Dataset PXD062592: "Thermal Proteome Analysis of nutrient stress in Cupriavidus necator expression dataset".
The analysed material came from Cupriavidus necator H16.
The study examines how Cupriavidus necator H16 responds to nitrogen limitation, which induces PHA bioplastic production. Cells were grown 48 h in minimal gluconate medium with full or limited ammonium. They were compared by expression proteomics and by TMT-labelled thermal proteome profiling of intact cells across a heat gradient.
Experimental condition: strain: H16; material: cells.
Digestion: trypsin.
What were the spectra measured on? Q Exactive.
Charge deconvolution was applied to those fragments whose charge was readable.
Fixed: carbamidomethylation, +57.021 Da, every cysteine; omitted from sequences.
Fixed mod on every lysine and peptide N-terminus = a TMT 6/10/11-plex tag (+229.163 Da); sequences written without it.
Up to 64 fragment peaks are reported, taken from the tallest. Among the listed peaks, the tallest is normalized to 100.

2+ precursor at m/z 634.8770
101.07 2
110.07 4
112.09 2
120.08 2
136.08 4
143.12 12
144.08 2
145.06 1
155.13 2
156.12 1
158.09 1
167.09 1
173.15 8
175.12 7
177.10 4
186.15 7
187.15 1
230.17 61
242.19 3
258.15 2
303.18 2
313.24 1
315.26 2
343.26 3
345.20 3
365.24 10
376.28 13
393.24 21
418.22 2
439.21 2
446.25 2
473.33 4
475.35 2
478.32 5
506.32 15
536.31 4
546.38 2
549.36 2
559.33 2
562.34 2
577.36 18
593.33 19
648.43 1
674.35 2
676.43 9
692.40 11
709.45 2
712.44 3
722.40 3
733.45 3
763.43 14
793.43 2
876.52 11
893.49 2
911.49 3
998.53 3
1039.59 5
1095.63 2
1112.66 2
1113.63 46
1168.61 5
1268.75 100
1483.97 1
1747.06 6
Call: YLAVGCK
Confidence: 0.99
Also possible: none close
PTMs: only the fixed ones
Chemical formula: C52[13C]8H99N11[15N]2O14S
Monoisotopic mass: 1267.7364 Da
Mass error: +2.4 ppm
Precursor neutral mass: 1267.739 Da
What each peak is: imm(Y) (136.08) | cleaved tag (230.17) | a1 (365.24) | y1 (376.28) | b1 (393.24) | a2 (478.32) | b2 (506.32) | y2 (536.31) | a3 (549.36) | b3 (577.36) | y3 (593.33) | a4 (648.43) | b4 (676.43) | y4 (692.40) | b5 (733.45) | y5 (763.43) | y6 (876.52) | b6 (893.49) | prec (1268.75)